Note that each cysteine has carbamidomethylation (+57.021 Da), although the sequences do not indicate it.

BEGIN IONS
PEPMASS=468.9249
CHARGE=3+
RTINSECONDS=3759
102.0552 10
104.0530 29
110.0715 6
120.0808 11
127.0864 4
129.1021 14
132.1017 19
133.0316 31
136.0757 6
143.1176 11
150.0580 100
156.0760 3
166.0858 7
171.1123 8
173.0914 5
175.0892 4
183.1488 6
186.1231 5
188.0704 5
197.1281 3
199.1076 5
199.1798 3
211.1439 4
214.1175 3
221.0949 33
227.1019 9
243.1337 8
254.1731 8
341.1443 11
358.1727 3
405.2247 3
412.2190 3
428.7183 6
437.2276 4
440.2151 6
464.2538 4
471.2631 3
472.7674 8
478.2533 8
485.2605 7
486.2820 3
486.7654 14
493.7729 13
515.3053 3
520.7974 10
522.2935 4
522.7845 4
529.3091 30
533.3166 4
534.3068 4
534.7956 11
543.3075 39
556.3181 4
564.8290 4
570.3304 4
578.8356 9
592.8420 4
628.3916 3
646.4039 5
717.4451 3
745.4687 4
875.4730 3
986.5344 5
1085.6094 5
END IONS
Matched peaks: 150.06 (y1 +M), 221.09 (y2 +A), 211.14 (b2 +LP), 405.22 (b4 +GH), 533.32 (b5 +K), 646.40 (b6 +L), 986.53 (b9 +PEN), 493.77 (b9++), 1085.61 (b10 +V), 543.31 (b10++), 592.84 (b11++ +V), 515.31 (b5-H2O), 628.39 (b6-H2O), 485.26 (b9-NH3++), 534.31 (b10-H2O++), 534.80 (b10-NH3++), 183.15 (a2), 143.12 (VA-CO internal), 171.11 (VA internal), 186.12 (NV-CO internal), 199.11 (PE-CO internal), 214.12 (NV internal), 227.10 (PE internal), 341.14 (PEN internal), 440.22 (PENV internal), 102.06 (immonium E), 104.05 (immonium M), 110.07 (immonium H)
Proposed sequence: LPGHKLPENVVAM
Chance of being right: 99%
PTMs: none
Molecular formula: C63H105N17O17S
Calculated monoisotopic mass: 1403.7595 Da
Explained intensity: 57%
Bond coverage: 8 of 12
Species: Homo sapiens
Termini: one end was not made by the enzyme
Residues the ladder does not order: L1-P2, G3-H4, P7-N9

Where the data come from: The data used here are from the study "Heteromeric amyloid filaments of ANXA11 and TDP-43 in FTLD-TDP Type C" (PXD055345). Sample source (organism): Homo sapiens. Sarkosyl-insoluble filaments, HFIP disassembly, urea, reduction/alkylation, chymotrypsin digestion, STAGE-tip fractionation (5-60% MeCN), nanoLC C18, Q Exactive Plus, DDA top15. Experimental condition: material: prefrontal cortex, sarkosyl-insoluble filament extract; clinical group: FTLD-TDP type C; extract: sarkosyl-insoluble, chymotrypsin digest; fraction: 1. The protease used was chymotrypsin. The measurements used Q Exactive Plus as the mass spectrometer and HCD for fragmentation.